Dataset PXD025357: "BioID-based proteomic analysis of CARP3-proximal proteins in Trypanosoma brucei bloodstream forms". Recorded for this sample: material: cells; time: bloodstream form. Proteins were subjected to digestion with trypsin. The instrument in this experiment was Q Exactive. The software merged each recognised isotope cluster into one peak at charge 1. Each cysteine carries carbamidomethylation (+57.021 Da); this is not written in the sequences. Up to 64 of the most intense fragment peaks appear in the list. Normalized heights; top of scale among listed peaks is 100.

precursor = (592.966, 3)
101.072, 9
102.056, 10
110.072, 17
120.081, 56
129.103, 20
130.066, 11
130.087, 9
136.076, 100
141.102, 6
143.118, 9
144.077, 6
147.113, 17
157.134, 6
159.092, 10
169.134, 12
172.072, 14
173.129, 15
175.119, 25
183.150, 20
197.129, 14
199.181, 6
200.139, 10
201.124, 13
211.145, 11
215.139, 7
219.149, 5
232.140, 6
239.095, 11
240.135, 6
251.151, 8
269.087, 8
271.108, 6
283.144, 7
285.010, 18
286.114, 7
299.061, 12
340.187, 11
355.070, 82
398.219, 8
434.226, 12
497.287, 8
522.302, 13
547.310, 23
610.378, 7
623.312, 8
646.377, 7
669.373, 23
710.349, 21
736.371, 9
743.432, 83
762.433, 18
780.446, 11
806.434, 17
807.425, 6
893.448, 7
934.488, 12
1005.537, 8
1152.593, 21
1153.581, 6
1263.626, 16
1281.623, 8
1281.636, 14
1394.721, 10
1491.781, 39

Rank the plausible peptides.
NGNPLEFAQHFYALR, probability 99%

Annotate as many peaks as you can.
[(101.072, "Q immonium"), (102.056, "E immonium"), (110.072, "H immonium"), (120.081, "F immonium"), (136.076, "Y immonium"), (144.077, "a2"), (172.072, "b2"), (175.119, "y1"), (269.087, "b3-NH3"), (286.114, "b3"), (340.187, "internal PLE"), (522.302, "y4"), (669.373, "y5"), (806.434, "y6"), (934.488, "y7"), (1005.537, "y8"), (1152.593, "y9"), (1263.626, "y10-H2O"), (1281.636, "y10"), (1394.721, "y11"), (1491.781, "y12")]

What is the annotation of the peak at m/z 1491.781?
m/z 1491.781 is due to y12, that is, the last 12 residues (PLEFAQHFYALR), charge 1+.

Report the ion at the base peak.
m/z 136.076 is due to Y immonium, that is, the immonium ion of tyrosine.

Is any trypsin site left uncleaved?
No missed cleavages.